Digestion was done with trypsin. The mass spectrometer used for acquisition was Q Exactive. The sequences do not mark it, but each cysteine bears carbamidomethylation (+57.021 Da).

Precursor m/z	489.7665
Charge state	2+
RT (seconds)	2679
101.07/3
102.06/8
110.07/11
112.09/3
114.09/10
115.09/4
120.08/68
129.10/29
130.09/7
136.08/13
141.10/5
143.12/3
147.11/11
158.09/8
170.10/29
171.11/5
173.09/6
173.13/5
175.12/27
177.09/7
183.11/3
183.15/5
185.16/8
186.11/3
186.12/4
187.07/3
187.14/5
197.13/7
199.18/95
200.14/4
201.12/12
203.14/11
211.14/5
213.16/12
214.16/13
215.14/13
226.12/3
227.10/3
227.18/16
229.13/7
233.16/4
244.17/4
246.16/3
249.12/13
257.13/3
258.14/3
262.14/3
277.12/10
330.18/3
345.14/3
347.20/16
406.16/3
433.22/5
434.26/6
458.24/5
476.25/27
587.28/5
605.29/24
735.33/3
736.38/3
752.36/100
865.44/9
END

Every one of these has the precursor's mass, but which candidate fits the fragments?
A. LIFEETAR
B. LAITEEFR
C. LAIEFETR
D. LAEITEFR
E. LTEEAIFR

LIFEETAR, listed as A. How many b and y ions does each candidate match? 9 for A, 3 for B, 3 for C, 3 for D and 4 for E.

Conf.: very high, 99%
Fragment annotation: y1 at 175.12 | y2 at 246.16 | y3 at 347.20 | y4 at 476.25 | y5 at 605.29 | y6 at 752.36 | y7 at 865.44 | y7++ at 433.22 | b2 at 227.18 | y1-NH3 at 158.09 | y2-NH3 at 229.13 | y3-NH3 at 330.18 | y4-H2O at 458.24 | y5-H2O at 587.28 | y6-NH3 at 735.33 | a2 at 199.18 | int(TA) at 173.09 | int(FE-CO) at 249.12 | int(FE) at 277.12 | int(FEE) at 406.16 | immonium E at 102.06 | immonium R-NH3 at 112.09 | immonium F at 120.08